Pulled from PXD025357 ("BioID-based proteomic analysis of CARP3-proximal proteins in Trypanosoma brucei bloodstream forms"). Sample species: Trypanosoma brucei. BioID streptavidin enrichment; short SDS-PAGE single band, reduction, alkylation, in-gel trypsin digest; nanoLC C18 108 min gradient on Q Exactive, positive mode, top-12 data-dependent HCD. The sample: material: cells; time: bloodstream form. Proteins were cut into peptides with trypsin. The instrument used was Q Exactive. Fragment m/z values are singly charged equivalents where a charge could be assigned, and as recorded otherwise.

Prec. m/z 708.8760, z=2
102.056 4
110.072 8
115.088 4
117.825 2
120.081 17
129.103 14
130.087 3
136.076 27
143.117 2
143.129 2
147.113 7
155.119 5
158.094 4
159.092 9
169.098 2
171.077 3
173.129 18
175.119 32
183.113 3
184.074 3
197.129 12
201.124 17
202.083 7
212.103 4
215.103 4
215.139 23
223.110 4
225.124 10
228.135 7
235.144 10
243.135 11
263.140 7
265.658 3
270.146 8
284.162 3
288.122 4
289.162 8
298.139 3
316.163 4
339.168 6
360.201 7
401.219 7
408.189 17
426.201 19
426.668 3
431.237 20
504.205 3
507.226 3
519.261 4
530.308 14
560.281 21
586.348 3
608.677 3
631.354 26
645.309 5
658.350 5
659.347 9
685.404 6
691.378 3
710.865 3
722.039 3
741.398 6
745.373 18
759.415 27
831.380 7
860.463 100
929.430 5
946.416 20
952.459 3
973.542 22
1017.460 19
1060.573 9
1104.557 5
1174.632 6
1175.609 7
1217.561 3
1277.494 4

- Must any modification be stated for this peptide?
  No modifications to list.

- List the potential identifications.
  ELNSLTQTVAANR
Probability: 0.99

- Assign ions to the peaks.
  [(102.056, "a1"), (158.094, "y1-NH3"), (173.129, "SL-CO internal"), (175.119, "y1"), (183.113, "SL-H2O internal"), (184.074, "NS-H2O internal"), (201.124, "SL internal"), (202.083, "NS internal"), (215.139, "a2"), (225.124, "b2-H2O"), (228.135, "LN internal"), (243.135, "b2"), (289.162, "y2"), (339.168, "b3-H2O"), (360.201, "y3"), (426.201, "b4-H2O"), (431.237, "y4"), (530.308, "y5"), (631.354, "y6"), (658.350, "b6"), (741.398, "y7-H2O"), (759.415, "y7"), (860.463, "y8"), (973.542, "y9"), (1060.573, "y10"), (1174.632, "y11")]